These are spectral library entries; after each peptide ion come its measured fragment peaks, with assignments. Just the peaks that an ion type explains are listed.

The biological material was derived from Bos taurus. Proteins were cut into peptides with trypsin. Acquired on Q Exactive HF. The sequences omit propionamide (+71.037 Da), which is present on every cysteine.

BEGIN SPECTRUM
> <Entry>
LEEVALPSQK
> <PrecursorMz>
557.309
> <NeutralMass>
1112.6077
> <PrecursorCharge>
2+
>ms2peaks
84.045   19.0 = E-H2O immonium
84.081   9.9 = K-NH3 immonium
86.097   100.0 = L/I immonium
101.071   13.7 = Q immonium
102.055   13.9 = E immonium
129.102   9.6 = y1-H2O
130.086   6.4 = y1-NH3
147.113   15.8 = y1
215.139   67.5 = a2
243.134   56.5 = b2
300.155   7.1 = int EVA
372.177   29.9 = b3
441.245   7.7 = y4-H2O
459.256   80.6 = y4
572.338   16.9 = y5
643.378   29.5 = y6
742.441   13.4 = y7
871.484   31.3 = y8
END SPECTRUM
Estimated probability: 99%